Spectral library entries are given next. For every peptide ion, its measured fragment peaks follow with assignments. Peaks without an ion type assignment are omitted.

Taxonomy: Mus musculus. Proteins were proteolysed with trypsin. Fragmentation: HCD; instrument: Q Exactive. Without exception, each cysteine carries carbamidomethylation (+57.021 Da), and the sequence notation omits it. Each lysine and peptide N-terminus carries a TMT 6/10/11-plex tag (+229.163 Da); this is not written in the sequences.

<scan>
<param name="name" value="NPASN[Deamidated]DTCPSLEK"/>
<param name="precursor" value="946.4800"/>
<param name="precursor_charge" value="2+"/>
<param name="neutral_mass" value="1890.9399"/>
<mz>230.170 344.213 376.276 802.487 316.218 829.389 505.319 714.363 441.267 512.303 1063.570 618.402 486.185 599.336 1548.745 484.309 962.519 1178.592 371.156 705.433 169.097 495.276 1090.465 1380.651 930.437 141.102 1062.469 256.130 571.340 345.122 784.476 487.309 1274.543 359.249</mz>
<intensity>100 70 36 32 25 19 14 12 12 10 9 8 6 6 6 6 6 5 5 4 4 4 4 3 3 3 2 2 2 1 1 1 1 1</intensity>
<ann>"tag ion" "b(1)" "y(1)" "y(5)" "a(1)" "b(6)" "y(2)" "b(5)" "b(2)" "b(3)" "y(7)" "y(3)" "internal PASN[Deamidated]D" "b(4)" "y(12)" "a(3)" "y(6)" "y(8)" "internal PASN[Deamidated]" "y(4)" "internal PA" "b(3)-NH3" "b(8)" "y(10)" "b(7)" "internal PA-CO" "a(8)" "internal PAS" "a(4)" "internal CPS" "y(5)-H2O" "y(2)-H2O" "b(10)" "y(1)-NH3"</ann>
</scan>
P(correct): 0.99

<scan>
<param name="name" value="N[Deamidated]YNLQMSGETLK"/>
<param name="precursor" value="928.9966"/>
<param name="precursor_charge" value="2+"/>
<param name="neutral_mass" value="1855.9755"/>
<mz>345.197 230.170 376.276 622.303 590.408 489.360 863.445 863.506 508.261 776.471 1513.795 1512.790 707.392 735.388 594.309 136.076 835.452 920.486 1235.685 1105.577 719.448 278.114 1267.585 1122.607 1349.734 717.381 1081.520 480.266 1495.775 1369.628 919.991 1138.547 242.150 1368.630</mz>
<intensity>100 56 32 13 13 10 8 8 7 7 7 6 6 6 4 4 3 3 3 3 2 2 2 2 2 1 1 1 1 1 1 1 1 1</intensity>
<ann>"b(1)" "tag ion" "y(1)" "b(3)" "y(3)" "y(2)" "b(5)" "y(6)" "b(2)" "y(5)" "y(11) M+1" "y(11)" "a(4)" "b(4)" "a(3)" "immonium Y" "a(5)" "prec-NH3 2+" "y(9)" "y(8)-NH3" "y(4)" "internal YN" "b(9)" "y(8)" "y(10)" "b(4)-H2O" "b(7)" "a(2)" "y(11)-NH3" "b(10) M+1" "prec-H2O 2+" "b(8)" "internal LQ" "b(10)"</ann>
</scan>
P(correct): 0.99

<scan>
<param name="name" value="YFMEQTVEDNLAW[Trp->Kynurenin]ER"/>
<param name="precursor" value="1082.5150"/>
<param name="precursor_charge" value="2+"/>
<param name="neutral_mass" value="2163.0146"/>
<mz>230.170 393.234 540.302 175.119 792.400 365.239 477.209 800.385 671.342 512.307 928.445 565.273 907.425 158.092 1029.490 772.391 1012.484 228.134 304.161 1011.482 775.376 643.350 136.076 1347.622 120.081 112.087 287.135 1129.561 494.237 678.359 1037.474 1036.463 1372.631 1128.561 200.139 1494.690 102.055 1135.538 1493.682</mz>
<intensity>100 46 32 29 29 26 16 15 14 14 12 5 5 5 5 5 5 5 5 5 4 4 3 3 3 3 3 3 3 3 3 3 3 3 3 2 2 2 2</intensity>
<ann>"tag ion" "b(1)" "b(2)" "y(1)" "y(6)" "a(1)" "y(3)-NH3" "b(4)" "b(3)" "a(2)" "b(5)" "y(4)" "y(7)" "y(1)-NH3" "b(6)" "a(4)" "b(6)-H2O M+1" "internal NL" "y(2)" "b(6)-H2O" "y(6)-NH3" "a(3)" "immonium Y" "y(11)-NH3" "immonium F" "immonium R-NH3" "y(2)-NH3" "b(7) M+1" "y(3)" "y(5)" "y(8) M+1" "y(8)" "b(9)" "b(7)" "internal NL-CO" "y(12) M+1" "immonium E" "y(9)" "y(12)"</ann>
</scan>
P(correct): 0.90

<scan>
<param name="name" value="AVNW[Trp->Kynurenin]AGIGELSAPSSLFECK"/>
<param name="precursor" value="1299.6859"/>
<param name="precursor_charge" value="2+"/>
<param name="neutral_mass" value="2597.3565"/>
<mz>230.170 301.207 704.392 536.307 400.276 514.318 273.212 832.450 775.428 376.276 1197.620 1196.618 665.348 917.540 812.416 372.281 1131.594 945.532 925.502 1331.707 486.323 647.341 747.436 1012.534 1354.689 1653.834 1002.561 385.207 376.161</mz>
<intensity>100 57 33 31 31 29 27 25 23 21 16 15 14 13 13 12 9 9 6 5 5 5 3 3 3 3 2 2 2</intensity>
<ann>"tag ion" "b(1)" "b(4)" "y(2)" "b(2)" "b(3)" "a(1)" "b(6)" "b(5)" "y(1)" "y(8) M+1" "y(8)" "y(3)" "a(7)" "y(4)" "a(2)" "b(9)" "b(7)" "y(5)" "b(11)" "a(3)" "y(3)-H2O" "a(5)" "y(6)" "y(10)" "y(13)" "b(8)" "internal PSSL" "internal NW[Trp->Kynurenin]A"</ann>
</scan>
P(correct): 0.90

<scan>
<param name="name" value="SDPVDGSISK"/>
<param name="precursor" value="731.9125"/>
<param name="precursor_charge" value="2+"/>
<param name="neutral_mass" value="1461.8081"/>
<mz>432.230 230.170 720.446 1031.595 463.308 376.276 743.377 317.203 414.221 289.208 835.471 576.391 628.350</mz>
<intensity>100 56 30 22 20 19 19 16 7 6 6 4 3</intensity>
<ann>"b(2)" "tag ion" "y(5)" "y(8)" "y(2)" "y(1)" "b(5)" "b(1)" "b(2)-H2O" "a(1)" "y(6)" "y(3)" "b(4)"</ann>
</scan>
P(correct): 0.99

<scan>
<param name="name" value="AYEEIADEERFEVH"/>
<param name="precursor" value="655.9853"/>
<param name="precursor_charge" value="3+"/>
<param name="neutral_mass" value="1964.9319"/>
<mz>156.077 110.072 722.356 593.313 230.170 856.404 464.271 301.207 1021.505 102.055 718.348 694.361 255.145 835.441 273.212 562.262 237.135 136.076 120.081 565.319 945.443 1131.506 241.082 436.275 807.447 687.355 1060.473 433.220 906.484 1150.548 791.885 286.151 277.118 415.194 112.087 704.346 293.113 259.092 816.398</mz>
<intensity>100 99 46 28 24 18 18 17 11 11 10 10 10 10 9 7 6 6 6 6 5 4 4 4 3 3 3 3 3 2 2 2 2 2 2 2 2 2 2</intensity>
<ann>"y(1)" "immonium H" "b(4)" "b(3)" "tag ion" "b(12) 2+" "b(2)" "b(1)" "b(7)" "immonium E" "b(10) 2+" "a(4)" "y(2)" "b(5)" "a(1)" "internal EERF" "y(2)-H2O" "immonium Y" "immonium F" "a(3)" "y(7)" "y(9)" "internal EE-H2O" "a(2)" "a(5)" "y(5)" "y(8)" "internal ERF" "b(6)" "b(8)" "b(11) 2+" "internal ER" "internal FE" "internal EER" "immonium R-NH3" "b(4)-H2O" "internal YE" "internal EE" "y(6)"</ann>
</scan>
P(correct): 0.99